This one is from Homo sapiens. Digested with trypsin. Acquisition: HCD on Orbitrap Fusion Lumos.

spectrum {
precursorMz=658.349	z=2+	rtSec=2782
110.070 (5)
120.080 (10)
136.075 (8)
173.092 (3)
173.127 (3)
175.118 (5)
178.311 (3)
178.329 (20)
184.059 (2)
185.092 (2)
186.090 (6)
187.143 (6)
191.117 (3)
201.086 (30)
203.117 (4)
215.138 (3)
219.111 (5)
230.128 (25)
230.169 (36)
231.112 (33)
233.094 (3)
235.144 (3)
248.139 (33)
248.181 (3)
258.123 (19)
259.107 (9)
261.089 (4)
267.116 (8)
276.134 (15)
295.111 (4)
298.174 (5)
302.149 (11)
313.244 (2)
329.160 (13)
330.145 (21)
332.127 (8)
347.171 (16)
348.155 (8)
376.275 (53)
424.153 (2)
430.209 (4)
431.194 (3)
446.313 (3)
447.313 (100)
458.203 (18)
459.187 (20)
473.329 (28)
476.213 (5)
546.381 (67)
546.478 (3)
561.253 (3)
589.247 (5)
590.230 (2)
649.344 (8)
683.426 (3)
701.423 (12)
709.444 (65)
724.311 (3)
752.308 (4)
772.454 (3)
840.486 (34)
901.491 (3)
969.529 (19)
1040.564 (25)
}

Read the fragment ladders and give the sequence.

The precursor is at m/z 658.349, its charge is 2+, and its neutral mass is 1314.683 Da.

y series, read from the C-terminus, beginning at water plus a proton (19.018):
y1 376.275: +357.257 = K(+229.16)
y2 447.313: +71.038 = A
y3 546.381: +99.068 = V
y4 709.444: +163.063 = Y
y5 840.486: +131.042 = M
y6 969.529: +129.043 = E
y7 1040.564: +71.035 = A
Delta mass, final y ion to intact peptide (MH+): 275.13 = a gap consistent with F + Q

b ladder (N-terminus first), start = proton (1.007):
b2 276.134: +275.127 = a gap consistent with F + Q
b3 347.171: +71.037 = A
b4 476.213: +129.042 = E

Reading, N- to C-terminus: <gap 275.127>AEMYVAK[TMT6plex] (unresolved stretches are given as masses).

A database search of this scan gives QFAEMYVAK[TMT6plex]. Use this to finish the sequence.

Gap 275.127 -> QF (275.127)
Its calculated mass is 1314.684 Da, and the precursor gives 1314.683.

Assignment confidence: high
Annotated peaks:
376.275,y1
447.313,y2
546.381,y3
709.444,y4
840.486,y5
969.529,y6
1040.564,y7
276.134,b2
347.171,b3
476.213,b4
258.123,b2-18
259.107,b2-17
329.160,b3-18
330.145,b3-17
458.203,b4-18
459.187,b4-17
589.247,b5-18
590.230,b5-17
752.308,b6-18
248.139,a2
649.344,precursor-18^2+
173.092,int. AE-28
191.117,int. FA-28
201.086,int. AE
219.111,int. FA
233.094,int. EM-28
261.089,int. EM
267.116,int. MY-28
295.111,int. MY
332.127,int. AEM
348.155,int. FAE
424.153,int. EMY
120.080,F immonium
136.075,Y immonium
230.169,whole tag